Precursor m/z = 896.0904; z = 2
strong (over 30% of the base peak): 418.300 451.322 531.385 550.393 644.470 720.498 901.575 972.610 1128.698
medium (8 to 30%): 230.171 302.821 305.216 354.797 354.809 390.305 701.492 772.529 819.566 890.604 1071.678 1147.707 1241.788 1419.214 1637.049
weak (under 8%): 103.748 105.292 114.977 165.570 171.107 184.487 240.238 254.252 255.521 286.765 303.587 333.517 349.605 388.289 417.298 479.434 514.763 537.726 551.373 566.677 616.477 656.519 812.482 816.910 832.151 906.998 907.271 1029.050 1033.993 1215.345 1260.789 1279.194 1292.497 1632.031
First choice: [TMTpro]-LLLGAEAVGLVK[TMTpro], secure
Molecular formula: C71[13C]14H149N15[15N]4O21
Theoretical neutral mass: 1790.1527 Da
Explained intensity: 73%
Cleavages seen: 11 of 11
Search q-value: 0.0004
Observed mass: 1790.166 Da
Interpreted peaks:
mz,ion
305.22,intact tag
390.31,a1
418.30,b1
451.32,y1
531.39,b2
550.39,y2
616.48,a3
644.47,b3
701.49,b4
720.50,y4
772.53,b5
819.57,y5
890.60,y6
901.58,b6
972.61,b7
1071.68,b8
1128.70,b9
1147.71,y9
1241.79,b10
1260.79,y10

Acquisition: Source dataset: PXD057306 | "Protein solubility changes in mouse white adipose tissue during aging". Sample organism: Mus musculus. Proteins were subjected to digestion with trypsin. Which instrument and fragmentation? Q Exactive HF and HCD.